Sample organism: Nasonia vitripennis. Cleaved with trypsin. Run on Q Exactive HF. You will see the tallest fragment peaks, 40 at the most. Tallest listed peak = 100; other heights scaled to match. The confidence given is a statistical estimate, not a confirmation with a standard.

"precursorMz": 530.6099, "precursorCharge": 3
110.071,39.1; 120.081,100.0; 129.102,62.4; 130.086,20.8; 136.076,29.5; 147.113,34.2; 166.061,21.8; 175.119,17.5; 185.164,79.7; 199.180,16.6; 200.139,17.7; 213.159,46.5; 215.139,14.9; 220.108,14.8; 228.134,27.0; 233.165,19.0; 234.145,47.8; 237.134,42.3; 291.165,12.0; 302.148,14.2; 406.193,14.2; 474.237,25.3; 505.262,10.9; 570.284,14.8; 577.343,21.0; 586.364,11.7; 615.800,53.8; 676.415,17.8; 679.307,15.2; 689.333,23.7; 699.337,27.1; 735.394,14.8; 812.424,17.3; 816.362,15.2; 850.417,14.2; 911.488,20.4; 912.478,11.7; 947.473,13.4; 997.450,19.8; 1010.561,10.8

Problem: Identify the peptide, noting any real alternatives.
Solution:
1) VLFPGFLHC(+57.02)LGDSK [high, 99%]

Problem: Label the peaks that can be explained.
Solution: 147.113 y1 +K | 234.145 y2 +S | 406.193 y4 +GD | 679.307 y6 +C(+57.02)L | 816.362 y7 +H | 615.800 y11^2+ | 689.333 y12^2+ +F | 213.159 b2 +VL | 129.102 y1-18 | 130.086 y1-17 | 185.164 a2 | 302.148 internal FPG | 110.071 H immonium | 120.081 F immonium

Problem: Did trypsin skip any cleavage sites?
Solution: Missed sites: 0.

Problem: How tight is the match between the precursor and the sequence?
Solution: Calculated m/z 530.6097 implies an error of +0.4 ppm.

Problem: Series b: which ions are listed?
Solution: b2.